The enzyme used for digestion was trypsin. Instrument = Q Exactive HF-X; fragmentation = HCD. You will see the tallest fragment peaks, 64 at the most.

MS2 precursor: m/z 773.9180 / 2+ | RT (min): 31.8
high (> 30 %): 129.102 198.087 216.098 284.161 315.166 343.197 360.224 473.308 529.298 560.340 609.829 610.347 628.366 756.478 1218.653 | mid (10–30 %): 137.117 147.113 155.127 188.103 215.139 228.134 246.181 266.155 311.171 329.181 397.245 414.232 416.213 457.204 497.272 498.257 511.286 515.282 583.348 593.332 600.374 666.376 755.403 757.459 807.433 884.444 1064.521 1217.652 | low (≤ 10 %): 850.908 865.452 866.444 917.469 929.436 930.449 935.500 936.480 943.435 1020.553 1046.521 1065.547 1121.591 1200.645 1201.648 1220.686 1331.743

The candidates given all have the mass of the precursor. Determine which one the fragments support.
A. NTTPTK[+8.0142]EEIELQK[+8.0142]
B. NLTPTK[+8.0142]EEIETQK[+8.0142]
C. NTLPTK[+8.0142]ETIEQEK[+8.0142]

C (NTLPTK[+8.0142]ETIEQEK[+8.0142]).

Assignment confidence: high
Peak labels:
155.127 → y1
755.403 → y6
884.444 → y7
1020.553 → y8
1121.591 → y9
1218.653 → y10
609.829 → y10 2+
1331.743 → y11
666.376 → y11 2+
216.098 → b2
329.181 → b3
137.117 → y1-H2O
266.155 → y2-H2O
1200.645 → y10-H2O
198.087 → b2-H2O
311.171 → b3-H2O
188.103 → a2
1201.648 → y10-H2O isotope